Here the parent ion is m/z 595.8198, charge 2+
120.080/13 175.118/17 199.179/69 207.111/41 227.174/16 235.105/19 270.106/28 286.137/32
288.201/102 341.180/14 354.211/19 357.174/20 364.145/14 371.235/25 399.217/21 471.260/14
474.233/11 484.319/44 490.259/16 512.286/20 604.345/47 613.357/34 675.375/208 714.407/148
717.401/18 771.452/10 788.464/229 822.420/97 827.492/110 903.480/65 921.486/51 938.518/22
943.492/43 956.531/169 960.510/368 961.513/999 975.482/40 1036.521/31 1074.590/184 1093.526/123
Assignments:
ion	m/z
imm. F	120.080
y1	175.118
a2	207.111
b2	235.105
y3-NH3	354.211
b3	364.145
y3	371.235
y4	484.319
y5	613.357
y6	714.407
y7	827.492
y8-H2O	938.518
y8	956.531
Potential peptides:
  SFEITELPVR	99%
Formula: C54H87N13O17
Calculated mass: 1189.6343 Da
Matched intensity: 19%
Bond coverage: 7 of 9
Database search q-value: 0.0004
Protein match: Beta'-coat protein (PPAR00522_LOCUS19012, A0A7S0VFA5)
Residues: 52-61
Order not fixed by the main ion series: S1-F2, P8-V9

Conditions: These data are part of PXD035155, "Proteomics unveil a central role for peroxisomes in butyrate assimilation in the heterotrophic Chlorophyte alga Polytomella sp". Source species: Polytomella sp. SAG 198.80. Sample conditions: strain: SAG 198.80; material: cells; medium: HAP medium with acetate (1 gC/L); time: exponential growth phase. Proteins were subjected to digestion with trypsin. Run on Q Exactive HF.